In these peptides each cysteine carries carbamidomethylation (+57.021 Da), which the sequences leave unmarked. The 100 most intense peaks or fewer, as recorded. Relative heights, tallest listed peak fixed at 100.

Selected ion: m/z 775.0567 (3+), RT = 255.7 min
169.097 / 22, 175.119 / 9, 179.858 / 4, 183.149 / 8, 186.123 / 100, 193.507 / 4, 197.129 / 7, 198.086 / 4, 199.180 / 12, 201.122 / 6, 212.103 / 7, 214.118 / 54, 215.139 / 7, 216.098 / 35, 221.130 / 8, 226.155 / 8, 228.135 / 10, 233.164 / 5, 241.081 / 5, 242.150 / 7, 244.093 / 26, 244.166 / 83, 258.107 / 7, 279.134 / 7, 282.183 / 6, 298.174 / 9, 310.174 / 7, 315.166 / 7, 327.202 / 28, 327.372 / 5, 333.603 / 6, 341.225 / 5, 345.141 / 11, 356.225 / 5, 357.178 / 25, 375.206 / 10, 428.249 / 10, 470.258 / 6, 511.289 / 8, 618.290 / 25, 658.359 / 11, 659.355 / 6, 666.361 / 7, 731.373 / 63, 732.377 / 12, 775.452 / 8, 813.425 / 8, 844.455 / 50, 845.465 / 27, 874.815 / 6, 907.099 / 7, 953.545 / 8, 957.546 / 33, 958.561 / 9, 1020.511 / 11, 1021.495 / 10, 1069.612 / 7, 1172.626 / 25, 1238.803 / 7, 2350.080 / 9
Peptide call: NVLTTFSQEMSQLILNEMPK
Chance of being right: 99%
Mods: none
Chemical formula: C101H167N25O33S2
Monoisotopic mass: 2322.1600 Da
Mass error: -5.0 ppm
Intensity explained: 74%
Organism: Homo sapiens
Observed mass: 2322.148 Da
Assigned peaks: [(186.123, "a2"), (197.129, "int(LT-H2O)"), (198.086, "int(SQ-H2O)"), (214.118, "b2"), (215.139, "int(LT)"), (216.098, "int(SQ)"), (226.155, "y2-H2O"), (228.135, "int(LN)"), (242.150, "int(QL)"), (244.093, "int(NE)"), (244.166, "y2"), (258.107, "int(QE)"), (310.174, "b3-NH3"), (327.202, "b3"), (345.141, "int(SQE)"), (357.178, "int(LNE)"), (375.206, "y3"), (428.249, "b4"), (470.258, "int(ILNE)"), (511.289, "b5-H2O"), (618.290, "y5"), (658.359, "b6-H2O"), (731.373, "y6"), (732.377, "y6 M+1"), (844.455, "y7"), (845.465, "y7 M+1"), (957.546, "y8"), (1172.626, "y10")]

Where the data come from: The specimen is from Homo sapiens. Experimental condition: material: colon mucosa biopsy; clinical group: rheumatoid arthritis, gastrointestinal healthy; method: label-free LC-MS/MS, Q Exactive Plus, positive DDA. Digestion: trypsin. For these spectra the fragmentation method was HCD.